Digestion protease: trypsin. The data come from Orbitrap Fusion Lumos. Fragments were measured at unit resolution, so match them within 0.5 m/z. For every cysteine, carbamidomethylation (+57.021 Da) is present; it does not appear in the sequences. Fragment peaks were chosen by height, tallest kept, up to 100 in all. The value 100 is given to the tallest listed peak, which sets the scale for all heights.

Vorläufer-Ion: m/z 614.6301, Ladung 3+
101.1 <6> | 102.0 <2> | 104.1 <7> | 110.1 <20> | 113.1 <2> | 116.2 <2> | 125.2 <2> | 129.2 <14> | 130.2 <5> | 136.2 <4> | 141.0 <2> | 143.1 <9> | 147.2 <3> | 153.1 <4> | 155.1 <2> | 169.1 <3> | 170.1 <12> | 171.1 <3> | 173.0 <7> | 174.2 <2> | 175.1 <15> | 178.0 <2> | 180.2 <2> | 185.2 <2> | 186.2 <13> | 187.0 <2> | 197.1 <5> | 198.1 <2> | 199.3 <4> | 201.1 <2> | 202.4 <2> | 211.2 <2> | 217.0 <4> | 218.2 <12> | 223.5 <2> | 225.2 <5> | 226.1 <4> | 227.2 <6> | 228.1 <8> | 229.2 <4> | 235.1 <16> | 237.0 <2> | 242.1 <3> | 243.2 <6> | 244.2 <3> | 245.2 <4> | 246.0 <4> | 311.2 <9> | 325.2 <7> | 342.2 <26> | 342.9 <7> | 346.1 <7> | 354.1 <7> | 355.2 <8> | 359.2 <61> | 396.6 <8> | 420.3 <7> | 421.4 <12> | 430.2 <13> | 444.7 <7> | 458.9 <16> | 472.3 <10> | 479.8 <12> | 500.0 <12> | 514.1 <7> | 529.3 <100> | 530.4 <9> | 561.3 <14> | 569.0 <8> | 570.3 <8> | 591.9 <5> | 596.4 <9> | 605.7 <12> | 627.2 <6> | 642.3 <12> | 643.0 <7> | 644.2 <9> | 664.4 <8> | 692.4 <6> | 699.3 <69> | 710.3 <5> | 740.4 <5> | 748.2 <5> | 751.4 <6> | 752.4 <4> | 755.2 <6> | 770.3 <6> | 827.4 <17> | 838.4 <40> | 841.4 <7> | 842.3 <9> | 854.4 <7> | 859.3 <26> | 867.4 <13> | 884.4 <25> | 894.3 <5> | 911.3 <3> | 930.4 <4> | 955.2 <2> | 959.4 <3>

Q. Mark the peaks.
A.
imm H: 110.1
y1: 175.1
y3-17: 342.2
y3: 359.2
b7(2+): 430.2
y4: 472.3
b8(2+): 479.8
y5: 529.3
y5 isotope: 530.4
b5-17: 627.2
y6: 642.3
b5: 644.2
y7: 699.3
y8: 827.4
b7-17: 842.3
b7: 859.3
y9-17: 867.4
y9: 884.4

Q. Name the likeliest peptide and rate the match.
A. NMM(+15.99)NHSQVGQGIGIPSR
ID confidence: 99%

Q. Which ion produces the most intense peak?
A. The m/z 529.3 peak is y5, meaning the last 5 residues (GIPSR), charge 1+.

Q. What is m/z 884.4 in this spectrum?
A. The m/z 884.4 peak is y9, meaning the last 9 residues (GQGIGIPSR), charge 1+.